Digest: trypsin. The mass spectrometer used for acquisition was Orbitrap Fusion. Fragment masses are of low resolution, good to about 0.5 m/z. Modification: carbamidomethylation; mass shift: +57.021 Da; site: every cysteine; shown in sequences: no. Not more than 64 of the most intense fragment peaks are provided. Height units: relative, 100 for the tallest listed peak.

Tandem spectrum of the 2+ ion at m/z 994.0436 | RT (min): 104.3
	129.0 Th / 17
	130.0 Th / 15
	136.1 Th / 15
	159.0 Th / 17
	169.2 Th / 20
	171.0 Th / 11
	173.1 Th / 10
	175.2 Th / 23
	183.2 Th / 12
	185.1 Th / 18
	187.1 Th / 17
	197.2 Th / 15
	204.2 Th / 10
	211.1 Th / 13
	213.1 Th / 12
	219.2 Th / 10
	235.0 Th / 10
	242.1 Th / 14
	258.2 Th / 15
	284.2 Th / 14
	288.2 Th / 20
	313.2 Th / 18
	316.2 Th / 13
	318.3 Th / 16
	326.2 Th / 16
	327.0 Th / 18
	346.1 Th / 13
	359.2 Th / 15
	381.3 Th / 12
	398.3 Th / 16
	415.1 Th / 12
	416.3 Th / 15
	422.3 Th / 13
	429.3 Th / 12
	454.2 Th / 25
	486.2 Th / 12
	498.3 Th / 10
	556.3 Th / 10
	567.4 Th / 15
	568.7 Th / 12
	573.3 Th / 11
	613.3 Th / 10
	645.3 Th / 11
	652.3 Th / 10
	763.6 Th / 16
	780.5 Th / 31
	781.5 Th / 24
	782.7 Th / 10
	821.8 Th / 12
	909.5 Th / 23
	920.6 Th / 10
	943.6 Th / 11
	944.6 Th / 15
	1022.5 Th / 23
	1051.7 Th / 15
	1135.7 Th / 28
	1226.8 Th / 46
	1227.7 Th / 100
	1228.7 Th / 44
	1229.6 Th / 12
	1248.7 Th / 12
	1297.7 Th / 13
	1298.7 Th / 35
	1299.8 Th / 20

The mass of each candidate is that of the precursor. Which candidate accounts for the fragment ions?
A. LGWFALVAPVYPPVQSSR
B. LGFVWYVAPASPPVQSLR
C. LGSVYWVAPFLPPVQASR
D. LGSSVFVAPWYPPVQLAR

Answer: D
Series b and y, matched ions: 4 for A, 6 for B, 5 for C and 10 for D.

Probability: 99%
Annotation: 136.1 Imm-Y, 159.0 Imm-W, 171.0 b2, 175.2 y1, 258.2 b3, 359.2 y3, 416.3 a5, 573.3 b6-18, 780.5 y7, 943.6 y8, 1226.8 y10, 1297.7 y11